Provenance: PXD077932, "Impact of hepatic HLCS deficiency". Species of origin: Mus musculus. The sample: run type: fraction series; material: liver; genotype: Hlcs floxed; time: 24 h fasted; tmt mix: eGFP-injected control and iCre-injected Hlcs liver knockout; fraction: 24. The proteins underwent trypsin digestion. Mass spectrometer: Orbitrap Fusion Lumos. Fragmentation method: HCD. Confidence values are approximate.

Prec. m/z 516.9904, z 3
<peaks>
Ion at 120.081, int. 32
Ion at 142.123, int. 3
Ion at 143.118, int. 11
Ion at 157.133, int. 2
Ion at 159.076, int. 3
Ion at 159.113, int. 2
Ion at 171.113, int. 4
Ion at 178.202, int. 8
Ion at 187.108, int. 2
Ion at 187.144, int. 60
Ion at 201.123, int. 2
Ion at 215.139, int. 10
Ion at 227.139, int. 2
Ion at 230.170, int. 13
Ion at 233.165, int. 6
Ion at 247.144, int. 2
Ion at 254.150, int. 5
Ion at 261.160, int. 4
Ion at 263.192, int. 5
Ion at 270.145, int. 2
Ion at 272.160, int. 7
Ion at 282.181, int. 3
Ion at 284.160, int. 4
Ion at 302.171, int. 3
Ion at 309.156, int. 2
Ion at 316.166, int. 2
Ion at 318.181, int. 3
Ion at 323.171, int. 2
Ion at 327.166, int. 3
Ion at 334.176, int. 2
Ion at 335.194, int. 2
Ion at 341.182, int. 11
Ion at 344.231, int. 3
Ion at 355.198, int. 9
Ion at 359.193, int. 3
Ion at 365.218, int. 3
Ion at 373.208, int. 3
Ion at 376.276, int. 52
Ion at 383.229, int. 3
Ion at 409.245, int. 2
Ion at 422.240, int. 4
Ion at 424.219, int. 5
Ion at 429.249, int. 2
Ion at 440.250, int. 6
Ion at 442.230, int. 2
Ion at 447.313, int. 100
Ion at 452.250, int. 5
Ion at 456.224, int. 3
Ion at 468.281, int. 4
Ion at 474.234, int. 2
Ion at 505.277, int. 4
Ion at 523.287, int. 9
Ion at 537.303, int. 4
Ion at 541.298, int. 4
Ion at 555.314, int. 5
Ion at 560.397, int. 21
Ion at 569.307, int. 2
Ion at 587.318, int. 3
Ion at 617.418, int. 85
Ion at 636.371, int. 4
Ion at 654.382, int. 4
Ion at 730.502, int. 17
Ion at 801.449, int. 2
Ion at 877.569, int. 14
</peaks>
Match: TISALSVFLGLAK(+229.16) [0.99]
PTMs: a TMT 6/10/11-plex tag on K13; Chemical formula: C70[13C]4H126N15[15N]O19; Calculated mass: 1547.9490 Da; Bonds covered: 9 of 12; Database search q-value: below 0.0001; From protein: Long-chain fatty acid transport protein 5 (Slc27a5, Q4LDG0); Position in protein: 183-195; Species: Mus musculus; Measured neutral mass: 1547.949 Da; Order not fixed by the main ion series: T1-I2, L5-V7
Peak assignments:
120.081: imm F
143.118: LG-CO internal
159.076: SA internal
159.113: SV-CO internal
171.113: LG internal
187.108: SV internal
187.144: a2
201.123: IS internal
215.139: b2
230.170: tag ion
233.165: FL-CO internal
247.144: VF internal
254.150: ISA-H2O internal
261.160: FL internal
272.160: ISA internal
284.160: b3-H2O
302.171: b3
316.166: SVF-H2O internal
318.181: FLG internal
334.176: SVF internal
355.198: b4-H2O
359.193: SALS internal
373.208: b4
376.276: y1
447.313: y2
468.281: b5-H2O
555.314: b6-H2O
560.397: y3
617.418: y4
654.382: b7-H2O
730.502: y5
801.449: b8-H2O
877.569: y6